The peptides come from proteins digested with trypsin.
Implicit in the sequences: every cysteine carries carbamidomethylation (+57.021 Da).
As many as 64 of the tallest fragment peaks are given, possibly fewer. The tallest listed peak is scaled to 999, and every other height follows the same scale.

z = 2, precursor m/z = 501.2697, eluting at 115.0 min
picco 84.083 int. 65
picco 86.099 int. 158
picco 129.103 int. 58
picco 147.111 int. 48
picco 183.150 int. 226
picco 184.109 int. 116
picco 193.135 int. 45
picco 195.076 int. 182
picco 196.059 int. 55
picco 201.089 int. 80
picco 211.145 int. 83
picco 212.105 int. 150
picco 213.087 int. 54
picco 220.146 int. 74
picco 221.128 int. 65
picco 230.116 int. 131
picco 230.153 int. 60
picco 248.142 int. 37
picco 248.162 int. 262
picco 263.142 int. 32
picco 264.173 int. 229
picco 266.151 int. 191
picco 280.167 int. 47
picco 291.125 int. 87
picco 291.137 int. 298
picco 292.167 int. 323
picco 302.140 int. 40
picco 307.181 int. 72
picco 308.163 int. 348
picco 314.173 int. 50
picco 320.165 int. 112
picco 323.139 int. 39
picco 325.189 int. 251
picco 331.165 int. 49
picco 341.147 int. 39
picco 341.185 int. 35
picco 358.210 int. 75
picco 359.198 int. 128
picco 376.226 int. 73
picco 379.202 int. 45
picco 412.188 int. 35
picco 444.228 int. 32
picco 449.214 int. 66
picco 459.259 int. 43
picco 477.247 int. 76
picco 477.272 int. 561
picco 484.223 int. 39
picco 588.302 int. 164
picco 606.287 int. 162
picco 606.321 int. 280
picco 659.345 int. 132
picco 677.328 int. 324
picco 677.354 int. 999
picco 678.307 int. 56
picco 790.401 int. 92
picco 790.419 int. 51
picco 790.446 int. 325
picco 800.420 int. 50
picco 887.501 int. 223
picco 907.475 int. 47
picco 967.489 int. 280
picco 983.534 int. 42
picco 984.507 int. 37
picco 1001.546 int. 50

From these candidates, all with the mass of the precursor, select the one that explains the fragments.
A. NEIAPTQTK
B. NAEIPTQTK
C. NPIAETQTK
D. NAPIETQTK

Chosen: C (NPIAETQTK). Matched b and y ions stand at 6 for A, 6 for B, 11 for C and 7 for D.

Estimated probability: 0.99
Peak labels: {"84.083": "immonium K-17", "86.099": "immonium L/I", "129.103": "y1-18", "147.111": "y1", "183.150": "int. PI-28", "184.109": "a2", "195.076": "b2-17", "201.089": "int. AE", "211.145": "int. PI", "212.105": "b2", "230.116": "int. TQ", "230.153": "y2-18", "248.162": "y2", "302.140": "int. AET", "307.181": "b3-18", "308.163": "b3-17", "314.173": "int. IAE", "325.189": "b3", "331.165": "int. TQT", "358.210": "y3-18", "359.198": "y3-17", "376.226": "y3", "379.202": "b4-17", "444.228": "y8^2+", "459.259": "y4-18", "477.272": "y4", "588.302": "y5-18", "606.321": "y5", "659.345": "y6-18", "677.354": "y6", "790.419": "y7", "887.501": "y8", "1001.546": "parent"}